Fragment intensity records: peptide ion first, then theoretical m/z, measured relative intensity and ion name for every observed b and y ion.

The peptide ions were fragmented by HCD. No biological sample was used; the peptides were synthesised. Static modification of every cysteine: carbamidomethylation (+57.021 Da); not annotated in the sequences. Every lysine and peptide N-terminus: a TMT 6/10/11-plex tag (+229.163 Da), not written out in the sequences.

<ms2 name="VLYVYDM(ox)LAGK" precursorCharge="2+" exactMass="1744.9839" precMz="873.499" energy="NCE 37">
<peakList>
<Peak mz="329.239" intensity="100" ion="b1+"/>
<Peak mz="442.323" intensity="87" ion="b2+"/>
<Peak mz="605.386" intensity="80" ion="b3+"/>
<Peak mz="433.297" intensity="48" ion="y2+"/>
<Peak mz="704.454" intensity="44" ion="b4+"/>
<Peak mz="504.334" intensity="39" ion="y3+"/>
<Peak mz="982.545" intensity="32" ion="b6+"/>
<Peak mz="376.276" intensity="20" ion="y1+"/>
<Peak mz="617.418" intensity="18" ion="y4+"/>
<Peak mz="867.518" intensity="10" ion="b5+"/>
<Peak mz="764.454" intensity="5" ion="y5+"/>
<Peak mz="1042.544" intensity="4" ion="y7+"/>
<Peak mz="1242.664" intensity="3" ion="b8+"/>
<Peak mz="879.481" intensity="2" ion="y6+"/>
<Peak mz="1129.580" intensity="2" ion="b7+"/>
<Peak mz="1141.612" intensity="2" ion="y8+"/>
<Peak mz="1304.676" intensity="1" ion="y9+"/>
<Peak mz="1417.760" intensity="1" ion="y10+"/>
</peakList>
</ms2>

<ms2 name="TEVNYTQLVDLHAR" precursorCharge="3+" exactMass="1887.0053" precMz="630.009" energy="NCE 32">
<peakList>
<Peak mz="673.372" intensity="100" ion="b4+"/>
<Peak mz="710.394" intensity="61" ion="y6+"/>
<Peak mz="611.326" intensity="51" ion="y5+"/>
<Peak mz="823.478" intensity="51" ion="y7+"/>
<Peak mz="836.435" intensity="41" ion="b5+"/>
<Peak mz="951.537" intensity="33" ion="y8+"/>
<Peak mz="496.299" intensity="32" ion="y4+"/>
<Peak mz="559.329" intensity="31" ion="b3+"/>
<Peak mz="1065.541" intensity="18" ion="b7+"/>
<Peak mz="937.483" intensity="16" ion="b6+"/>
<Peak mz="1052.585" intensity="14" ion="y9+"/>
<Peak mz="383.215" intensity="13" ion="y3+"/>
<Peak mz="175.119" intensity="9" ion="y1+"/>
<Peak mz="246.156" intensity="8" ion="y2+"/>
<Peak mz="355.701" intensity="6" ion="y6++"/>
<Peak mz="412.243" intensity="6" ion="y7++"/>
<Peak mz="248.653" intensity="4" ion="y4++"/>
<Peak mz="306.167" intensity="3" ion="y5++"/>
<Peak mz="1178.625" intensity="3" ion="b8+"/>
<Peak mz="331.218" intensity="2" ion="b1+"/>
<Peak mz="526.796" intensity="2" ion="y9++"/>
<Peak mz="857.454" intensity="2" ion="b13++"/>
<Peak mz="1392.721" intensity="2" ion="b10+"/>
<Peak mz="192.111" intensity="1" ion="y3++"/>
<Peak mz="476.272" intensity="1" ion="y8++"/>
</peakList>
</ms2>

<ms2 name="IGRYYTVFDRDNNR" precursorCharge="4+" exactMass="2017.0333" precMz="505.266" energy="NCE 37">
<peakList>
<Peak mz="337.670" intensity="100" ion="y5++"/>
<Peak mz="568.776" intensity="82" ion="y9++"/>
<Peak mz="175.119" intensity="68" ion="y1+"/>
<Peak mz="672.861" intensity="61" ion="b9++"/>
<Peak mz="492.279" intensity="60" ion="b6++"/>
<Peak mz="541.813" intensity="59" ion="b7++"/>
<Peak mz="518.232" intensity="54" ion="y4+"/>
<Peak mz="278.692" intensity="50" ion="b3++"/>
<Peak mz="615.314" intensity="50" ion="b13+++"/>
<Peak mz="403.205" intensity="48" ion="y3+"/>
<Peak mz="650.307" intensity="35" ion="y10++"/>
<Peak mz="468.718" intensity="23" ion="y7++"/>
<Peak mz="731.839" intensity="22" ion="y11++"/>
<Peak mz="539.286" intensity="17" ion="b11+++"/>
<Peak mz="577.300" intensity="15" ion="b12+++"/>
<Peak mz="441.755" intensity="14" ion="b5++"/>
<Peak mz="343.254" intensity="13" ion="b1+"/>
<Peak mz="400.276" intensity="11" ion="b2+"/>
<Peak mz="559.269" intensity="10" ion="y13+++"/>
<Peak mz="500.944" intensity="8" ion="b10+++"/>
<Peak mz="360.224" intensity="7" ion="b4++"/>
<Peak mz="289.162" intensity="6" ion="y2+"/>
</peakList>
</ms2>

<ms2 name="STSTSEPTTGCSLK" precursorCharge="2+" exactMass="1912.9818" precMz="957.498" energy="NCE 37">
<peakList>
<Peak mz="1092.592" intensity="100" ion="y8+"/>
<Peak mz="822.404" intensity="89" ion="b6+"/>
<Peak mz="376.276" intensity="65" ion="y1+"/>
<Peak mz="693.362" intensity="37" ion="b5+"/>
<Peak mz="793.444" intensity="36" ion="y5+"/>
<Peak mz="317.202" intensity="31" ion="b1+"/>
<Peak mz="606.330" intensity="30" ion="b4+"/>
<Peak mz="505.282" intensity="28" ion="b3+"/>
<Peak mz="576.392" intensity="27" ion="y3+"/>
<Peak mz="894.492" intensity="25" ion="y6+"/>
<Peak mz="418.250" intensity="23" ion="b2+"/>
<Peak mz="489.360" intensity="20" ion="y2+"/>
<Peak mz="736.422" intensity="13" ion="y4+"/>
<Peak mz="1308.667" intensity="13" ion="y10+"/>
<Peak mz="1020.505" intensity="11" ion="b8+"/>
<Peak mz="995.539" intensity="10" ion="y7+"/>
<Peak mz="1221.635" intensity="9" ion="y9+"/>
<Peak mz="1409.714" intensity="8" ion="y11+"/>
<Peak mz="1496.746" intensity="8" ion="y12+"/>
<Peak mz="919.457" intensity="7" ion="b7+"/>
<Peak mz="1121.552" intensity="6" ion="b9+"/>
<Peak mz="1178.574" intensity="6" ion="b10+"/>
<Peak mz="1338.604" intensity="6" ion="b11+"/>
<Peak mz="1425.636" intensity="6" ion="b12+"/>
<Peak mz="1597.794" intensity="6" ion="y13+"/>
<Peak mz="546.800" intensity="4" ion="y8++"/>
<Peak mz="1538.721" intensity="4" ion="b13+"/>
</peakList>
</ms2>

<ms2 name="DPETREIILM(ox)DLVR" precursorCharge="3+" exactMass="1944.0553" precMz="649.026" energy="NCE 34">
<peakList>
<Peak mz="345.197" intensity="100" ion="b1+"/>
<Peak mz="571.292" intensity="56" ion="b3+"/>
<Peak mz="387.271" intensity="44" ion="y3+"/>
<Peak mz="687.892" intensity="44" ion="y11++"/>
<Peak mz="175.119" intensity="31" ion="y1+"/>
<Peak mz="800.940" intensity="31" ion="y13++"/>
<Peak mz="779.903" intensity="19" ion="b11++"/>
<Peak mz="414.724" intensity="12" ion="b5++"/>
<Peak mz="479.246" intensity="6" ion="b6++"/>
<Peak mz="592.330" intensity="6" ion="b8++"/>
</peakList>
</ms2>

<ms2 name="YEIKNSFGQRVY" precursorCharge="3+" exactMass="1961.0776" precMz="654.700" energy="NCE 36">
<peakList>
<Peak mz="522.276" intensity="100" ion="b2+"/>
<Peak mz="763.424" intensity="100" ion="b9++"/>
<Peak mz="597.350" intensity="78" ion="b6++"/>
<Peak mz="670.884" intensity="78" ion="b7++"/>
<Peak mz="182.081" intensity="67" ion="y1+"/>
<Peak mz="393.234" intensity="56" ion="b1+"/>
<Peak mz="553.834" intensity="56" ion="b5++"/>
<Peak mz="699.395" intensity="56" ion="b8++"/>
<Peak mz="496.813" intensity="44" ion="b4++"/>
<Peak mz="622.331" intensity="44" ion="y5+"/>
<Peak mz="720.912" intensity="44" ion="y10++"/>
<Peak mz="785.433" intensity="44" ion="y11++"/>
<Peak mz="635.360" intensity="33" ion="b3+"/>
<Peak mz="664.370" intensity="22" ion="y9++"/>
<Peak mz="856.431" intensity="22" ion="y7+"/>
<Peak mz="970.474" intensity="22" ion="y8+"/>
<Peak mz="281.150" intensity="11" ion="y2+"/>
</peakList>
</ms2>